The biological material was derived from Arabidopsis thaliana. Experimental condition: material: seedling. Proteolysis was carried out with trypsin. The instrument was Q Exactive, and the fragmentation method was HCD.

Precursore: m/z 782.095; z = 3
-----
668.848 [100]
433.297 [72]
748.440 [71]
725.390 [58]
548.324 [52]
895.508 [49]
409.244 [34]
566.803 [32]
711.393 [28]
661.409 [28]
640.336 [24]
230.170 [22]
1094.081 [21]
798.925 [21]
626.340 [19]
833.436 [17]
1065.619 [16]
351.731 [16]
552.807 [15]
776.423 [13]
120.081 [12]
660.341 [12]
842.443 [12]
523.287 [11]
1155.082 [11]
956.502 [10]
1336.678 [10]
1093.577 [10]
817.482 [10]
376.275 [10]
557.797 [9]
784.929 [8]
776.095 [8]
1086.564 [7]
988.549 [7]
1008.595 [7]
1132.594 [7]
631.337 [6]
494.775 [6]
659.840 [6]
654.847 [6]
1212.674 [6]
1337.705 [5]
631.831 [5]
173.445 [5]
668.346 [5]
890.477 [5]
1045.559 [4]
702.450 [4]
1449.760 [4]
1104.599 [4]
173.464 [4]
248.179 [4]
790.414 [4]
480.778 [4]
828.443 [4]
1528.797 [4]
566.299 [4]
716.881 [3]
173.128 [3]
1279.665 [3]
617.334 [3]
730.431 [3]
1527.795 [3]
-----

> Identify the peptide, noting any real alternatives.
(tmt)-K(tmt)DDGNGSFGLFSLDGK(tmt), confident, 99%

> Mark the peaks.
120.08 = Imm-F, 230.17 = tag ion, 351.73 = b2²⁺, 376.28 = y1, 409.24 = b3²⁺, 433.30 = y2, 494.78 = b5²⁺, 523.29 = b6²⁺, 548.32 = y3, 557.80 = b7-H2O²⁺, 566.80 = b7²⁺, 631.34 = b8-H2O²⁺, 631.83 = b8-NH3²⁺, 640.34 = b8²⁺, 659.84 = b9-H2O²⁺, 660.34 = b9-NH3²⁺, 661.41 = y4, 668.85 = b9²⁺, 702.45 = b2, 716.88 = b10-NH3²⁺, 725.39 = b10²⁺, 730.43 = y5-H2O, 748.44 = y5, 776.10 = p-H2O³⁺, 776.42 = p-NH3³⁺, 790.41 = b11-NH3²⁺, 798.93 = b11²⁺, 817.48 = b3, 833.44 = b12-H2O²⁺, 842.44 = b12²⁺, 890.48 = b13-NH3²⁺, 895.51 = y6, 956.50 = b14²⁺, 988.55 = b5, 1008.60 = y7, 1045.56 = b6, 1065.62 = y8, 1104.60 = a7, 1132.59 = b7, 1212.67 = y9, 1279.67 = b8, 1336.68 = b9, 1449.76 = b10, 1527.80 = y13, 1528.80 = y13+i

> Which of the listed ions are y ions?
y1, y2, y3, y4, y5, y6, y7, y8, y9 and y13.

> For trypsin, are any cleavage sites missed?
No cut occurred after K1, so the count is 1.

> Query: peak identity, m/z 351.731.
The signal at m/z 351.731 is annotated b2²⁺: the first 2 residues (KD), charge 2+.

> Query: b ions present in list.
b2, b3, b5, b6, b7, b8, b9, b10, b11, b12 and b14.